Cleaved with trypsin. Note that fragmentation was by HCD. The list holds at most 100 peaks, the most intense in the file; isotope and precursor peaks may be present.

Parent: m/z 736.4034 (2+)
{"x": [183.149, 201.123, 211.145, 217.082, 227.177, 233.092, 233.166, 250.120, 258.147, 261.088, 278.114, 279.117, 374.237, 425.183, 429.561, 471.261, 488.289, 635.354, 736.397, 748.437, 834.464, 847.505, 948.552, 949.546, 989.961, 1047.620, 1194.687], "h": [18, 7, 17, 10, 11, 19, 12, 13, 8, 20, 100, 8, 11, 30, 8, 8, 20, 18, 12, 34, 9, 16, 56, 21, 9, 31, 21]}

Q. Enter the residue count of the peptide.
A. Residues: 12.

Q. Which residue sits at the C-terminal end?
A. That is lysine (K).

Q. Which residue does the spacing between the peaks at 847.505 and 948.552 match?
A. Gap of 101.047 observed, consistent with residue mass 101.048 for threonine (T).

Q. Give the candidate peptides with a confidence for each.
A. {"YNFVTVLFNNLK": "99%"}

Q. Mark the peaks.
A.
ion	m/z
y3+	374.237
y5+	635.354
y6+	748.437
y7+	847.505
y8+	948.552
y9+	1047.620
y10+	1194.687
b2+	278.114
b3+	425.183
y4-NH3+	471.261
b2-NH3+	261.088
a2+	250.120
prec++	736.397
int(VT)	201.123
b2+ isotope	279.117

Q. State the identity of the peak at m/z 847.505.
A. That's y7+ at m/z 847.505, in other words the last 7 residues (VLFNNLK), charge 1+.

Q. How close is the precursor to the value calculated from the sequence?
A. The calculated m/z comes out at 736.4008, for an error of +3.5 ppm.

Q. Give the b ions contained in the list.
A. b2 and b3.

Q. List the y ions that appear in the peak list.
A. y3, y5, y6, y7, y8, y9 and y10.